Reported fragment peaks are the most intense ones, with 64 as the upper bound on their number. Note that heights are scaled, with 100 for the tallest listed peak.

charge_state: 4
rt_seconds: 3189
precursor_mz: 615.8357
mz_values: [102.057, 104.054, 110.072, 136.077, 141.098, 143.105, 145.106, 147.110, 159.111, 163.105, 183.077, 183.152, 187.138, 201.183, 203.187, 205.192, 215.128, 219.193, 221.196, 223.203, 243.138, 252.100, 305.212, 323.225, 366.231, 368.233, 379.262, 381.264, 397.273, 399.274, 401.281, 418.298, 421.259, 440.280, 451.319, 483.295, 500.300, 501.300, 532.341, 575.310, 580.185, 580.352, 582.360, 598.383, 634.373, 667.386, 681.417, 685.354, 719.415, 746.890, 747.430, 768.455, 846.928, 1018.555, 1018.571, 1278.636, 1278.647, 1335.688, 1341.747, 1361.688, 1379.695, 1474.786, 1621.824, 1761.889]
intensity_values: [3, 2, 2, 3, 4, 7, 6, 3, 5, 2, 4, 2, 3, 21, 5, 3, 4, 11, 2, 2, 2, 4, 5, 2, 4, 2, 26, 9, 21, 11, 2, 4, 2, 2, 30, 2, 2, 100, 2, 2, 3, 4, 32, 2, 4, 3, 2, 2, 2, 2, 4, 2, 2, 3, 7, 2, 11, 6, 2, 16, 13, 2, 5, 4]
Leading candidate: (+304.21)-TIRPMDMETIEASVMK(+304.21) (confidence 0.99)
Chemical formula: C91[13C]14H182N26[15N]2O32S3; Calculated mass: 2459.3047 Da; Cleavages seen: 10 of 15; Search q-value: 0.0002; Taxon: Homo sapiens
What each peak is: 104.054 -> immonium M | 305.212 -> intact tag | 451.319 -> y1 | 575.310 -> b7²⁺ | 582.360 -> y2 | 681.417 -> y3 | 746.890 -> b10²⁺ | 768.455 -> y4 | 846.928 -> b12²⁺ | 1018.571 -> b6 | 1278.647 -> b8 | 1361.688 -> b9-H2O | 1379.695 -> b9 | 1474.786 -> b10-H2O | 1621.824 -> b11 | 1761.889 -> b13-H2O

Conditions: Taxon: Homo sapiens. Sample conditions: strain: Calu-3; material: cells. Digested with trypsin. Analysis was carried out on TripleTOF 5600.